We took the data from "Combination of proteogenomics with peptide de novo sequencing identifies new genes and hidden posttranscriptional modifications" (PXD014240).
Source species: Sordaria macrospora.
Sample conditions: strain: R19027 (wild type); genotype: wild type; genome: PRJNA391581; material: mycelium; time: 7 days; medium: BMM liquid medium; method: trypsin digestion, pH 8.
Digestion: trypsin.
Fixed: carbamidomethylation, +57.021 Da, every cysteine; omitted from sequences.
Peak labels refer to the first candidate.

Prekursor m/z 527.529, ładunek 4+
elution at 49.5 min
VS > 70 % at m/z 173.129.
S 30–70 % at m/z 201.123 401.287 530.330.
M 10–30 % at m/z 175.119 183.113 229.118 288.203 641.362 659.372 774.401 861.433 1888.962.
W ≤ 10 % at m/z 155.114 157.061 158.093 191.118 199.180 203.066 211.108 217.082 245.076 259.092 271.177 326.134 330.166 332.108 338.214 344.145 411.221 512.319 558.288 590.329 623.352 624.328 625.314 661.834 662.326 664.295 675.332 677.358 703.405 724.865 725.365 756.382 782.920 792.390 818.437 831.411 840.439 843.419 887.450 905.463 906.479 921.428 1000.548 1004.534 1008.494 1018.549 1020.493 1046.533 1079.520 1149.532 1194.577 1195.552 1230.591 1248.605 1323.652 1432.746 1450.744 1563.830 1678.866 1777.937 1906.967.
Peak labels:
mz,ion
175.119,y1+ +R
288.203,y2+ +I
401.287,y3+ +I
530.330,y4+ +E
659.372,y5+ +E
774.401,y6+ +D
861.433,y7+ +S
1008.494,y8+ +F
1194.577,y10+ +DA
661.834,y11++ +K
1450.744,y12+ +K
1563.830,y13+ +I
1678.866,y14+ +D
1777.937,y15+ +V
1906.967,y16+ +E
201.123,b2+ +TV
330.166,b3+ +E
724.865,b13++
158.093,y1-NH3+
271.177,y2-NH3+
512.319,y4-H2O+
641.362,y5-H2O+
756.382,y6-H2O+
843.419,y7-H2O+
1432.746,y12-H2O+
1888.962,y16-H2O+
183.113,b2-H2O+
411.221,b4-H2O+
173.129,a2+
203.066,int. SD
211.108,int. VE-H2O
217.082,int. DE-CO
229.118,int. VE
245.076,int. DE
259.092,int. EE
326.134,int. EVD-H2O
332.108,int. SDE
344.145,int. EVD
Assignment: TVEVDIKKDAFSDEEIIR, probability 99%
Modifications: none | Formula: C92H151N23O33 | Explained intensity: 84% | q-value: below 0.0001 | Protein: HMA domain-containing protein (SMACR_08246, A0A8S8ZQ87) | Order not fixed by the main ion series: T1-V2, D9-A10